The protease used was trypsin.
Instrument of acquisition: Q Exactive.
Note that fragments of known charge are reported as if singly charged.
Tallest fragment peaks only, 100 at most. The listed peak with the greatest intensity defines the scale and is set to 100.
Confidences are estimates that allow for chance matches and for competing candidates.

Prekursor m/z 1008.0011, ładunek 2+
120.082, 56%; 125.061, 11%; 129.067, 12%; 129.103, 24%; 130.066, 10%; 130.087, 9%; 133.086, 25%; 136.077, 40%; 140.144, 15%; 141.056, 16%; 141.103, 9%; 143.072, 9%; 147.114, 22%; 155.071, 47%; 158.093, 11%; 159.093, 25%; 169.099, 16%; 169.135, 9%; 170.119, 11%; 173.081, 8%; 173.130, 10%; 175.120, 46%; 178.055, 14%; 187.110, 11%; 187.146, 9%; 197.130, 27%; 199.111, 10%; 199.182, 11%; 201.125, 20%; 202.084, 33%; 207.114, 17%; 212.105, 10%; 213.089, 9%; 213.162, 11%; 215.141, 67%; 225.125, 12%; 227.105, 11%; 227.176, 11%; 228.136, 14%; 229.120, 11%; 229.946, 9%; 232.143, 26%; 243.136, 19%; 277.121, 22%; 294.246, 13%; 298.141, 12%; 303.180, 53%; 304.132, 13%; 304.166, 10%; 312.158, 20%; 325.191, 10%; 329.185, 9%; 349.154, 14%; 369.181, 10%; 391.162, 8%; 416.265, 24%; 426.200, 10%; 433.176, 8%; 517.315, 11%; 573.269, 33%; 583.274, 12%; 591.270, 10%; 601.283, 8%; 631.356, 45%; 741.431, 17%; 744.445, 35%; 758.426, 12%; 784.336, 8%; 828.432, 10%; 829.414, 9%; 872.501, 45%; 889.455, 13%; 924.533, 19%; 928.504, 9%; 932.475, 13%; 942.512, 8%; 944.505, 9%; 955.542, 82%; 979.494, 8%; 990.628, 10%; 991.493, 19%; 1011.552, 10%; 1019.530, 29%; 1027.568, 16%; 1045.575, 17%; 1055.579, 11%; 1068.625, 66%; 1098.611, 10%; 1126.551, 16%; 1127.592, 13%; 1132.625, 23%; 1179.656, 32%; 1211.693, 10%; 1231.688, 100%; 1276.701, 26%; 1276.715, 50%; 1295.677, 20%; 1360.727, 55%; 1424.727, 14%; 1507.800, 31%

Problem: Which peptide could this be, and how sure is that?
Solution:
- EISNFEYLM[+15.9949]QLNTIAGR	very strong

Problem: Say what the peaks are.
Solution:
* 1231.69 = y11-CH4SO+
* 955.54 = y9-CH4SO+
* 215.14 = a2+
* 1068.63 = y10-CH4SO+
* 120.08 = immonium F
* 1360.73 = y12-CH4SO+
* 303.18 = y3+
* 175.12 = y1+
* 872.50 = y8+
* 631.36 = y6+
* 136.08 = immonium Y
* 744.45 = y7+
* 573.27 = b5-H2O+
* 1507.80 = y13-CH4SO+
* 1019.53 = y9+
* 232.14 = y2+
* 416.27 = y4+
* 1132.63 = y10+
* 312.16 = b3-H2O+
* 1295.68 = y11+
* 243.14 = b2+
* 349.15 = SNF internal
* 1424.73 = y12+
* 225.13 = b2-H2O+
* 158.09 = y1-NH3+
* 517.32 = y5+
* 426.20 = b4-H2O+
* 329.19 = LNT internal
* 391.16 = NFE internal